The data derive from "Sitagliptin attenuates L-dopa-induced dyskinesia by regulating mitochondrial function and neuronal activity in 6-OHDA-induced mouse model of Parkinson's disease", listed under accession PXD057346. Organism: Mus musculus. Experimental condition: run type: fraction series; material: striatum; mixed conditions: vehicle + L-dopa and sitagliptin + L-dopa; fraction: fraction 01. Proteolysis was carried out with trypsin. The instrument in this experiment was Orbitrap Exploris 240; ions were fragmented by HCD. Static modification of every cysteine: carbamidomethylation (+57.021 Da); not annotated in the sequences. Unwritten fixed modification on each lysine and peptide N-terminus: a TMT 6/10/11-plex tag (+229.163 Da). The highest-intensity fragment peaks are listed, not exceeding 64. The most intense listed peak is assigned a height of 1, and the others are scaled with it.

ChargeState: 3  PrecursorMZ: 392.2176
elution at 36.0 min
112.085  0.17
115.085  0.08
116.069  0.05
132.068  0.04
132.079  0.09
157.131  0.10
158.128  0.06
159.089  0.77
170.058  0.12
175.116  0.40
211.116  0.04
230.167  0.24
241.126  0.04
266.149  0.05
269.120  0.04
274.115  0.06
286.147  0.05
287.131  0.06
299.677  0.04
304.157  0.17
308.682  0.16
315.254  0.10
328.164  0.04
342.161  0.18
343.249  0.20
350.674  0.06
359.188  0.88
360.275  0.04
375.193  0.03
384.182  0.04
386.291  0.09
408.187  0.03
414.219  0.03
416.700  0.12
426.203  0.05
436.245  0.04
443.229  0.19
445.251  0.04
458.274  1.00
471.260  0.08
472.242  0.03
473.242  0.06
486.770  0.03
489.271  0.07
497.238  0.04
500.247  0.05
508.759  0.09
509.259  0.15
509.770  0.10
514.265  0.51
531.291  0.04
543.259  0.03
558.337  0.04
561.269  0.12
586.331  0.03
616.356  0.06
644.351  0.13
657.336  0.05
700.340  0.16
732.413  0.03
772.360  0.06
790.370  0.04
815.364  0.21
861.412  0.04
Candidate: LDWARER
Confidence in the match: 99%
Modifications: only the fixed ones
Theoretical neutral mass: 1173.6457 Da
Neutral mass: 1173.631 Da
Peak labels: 175.116 y1 +R, 304.157 y2 +E, 531.291 y4 +AR, 266.149 y4²⁺, 359.188 y5²⁺ +W, 416.700 y6²⁺ +D, 343.249 b1 +L, 458.274 b2 +D, 644.351 b3 +W, 436.245 b5²⁺ +AR, 286.147 y2-H2O, 287.131 y2-NH3, 443.229 y3-NH3, 514.265 y4-NH3, 700.340 y5-NH3, 350.674 y5-NH3²⁺, 815.364 y6-NH3, 408.187 y6-NH3²⁺, 315.254 a1, 616.356 a3, 414.219 internal WAR, 543.259 internal WARE, 112.085 Imm-R-NH3, 159.089 Imm-W, 230.167 tag ion